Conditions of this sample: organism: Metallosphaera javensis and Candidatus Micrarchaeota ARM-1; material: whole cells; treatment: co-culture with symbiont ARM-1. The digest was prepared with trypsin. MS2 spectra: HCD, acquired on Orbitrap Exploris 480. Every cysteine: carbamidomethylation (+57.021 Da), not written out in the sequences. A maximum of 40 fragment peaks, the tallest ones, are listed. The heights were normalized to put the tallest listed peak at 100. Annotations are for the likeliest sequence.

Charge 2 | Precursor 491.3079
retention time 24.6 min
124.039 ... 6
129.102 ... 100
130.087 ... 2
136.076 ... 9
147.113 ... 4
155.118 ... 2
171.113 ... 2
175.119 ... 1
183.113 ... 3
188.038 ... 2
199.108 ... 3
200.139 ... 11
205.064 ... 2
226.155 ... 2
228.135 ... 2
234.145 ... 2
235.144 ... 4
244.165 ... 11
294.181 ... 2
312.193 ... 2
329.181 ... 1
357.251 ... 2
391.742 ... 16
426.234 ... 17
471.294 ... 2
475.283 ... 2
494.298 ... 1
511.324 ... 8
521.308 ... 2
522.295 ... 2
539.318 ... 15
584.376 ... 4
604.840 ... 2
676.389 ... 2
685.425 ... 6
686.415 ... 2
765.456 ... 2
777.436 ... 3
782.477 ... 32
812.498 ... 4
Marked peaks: y1 147.113, y2 244.165, y3 357.251, y4 471.294, y5 584.376, b2 171.113, b5 511.324, y1-H2O 129.102, y1-NH3 130.087, y2-H2O 226.155, b5-NH3 494.298
Best candidate: IGNLLNLPK
Estimated confidence: very likely
Monoisotopic mass: 980.6019 Da | Share of listed intensity explained: 46% | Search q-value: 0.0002 | Neutral mass: 980.601 Da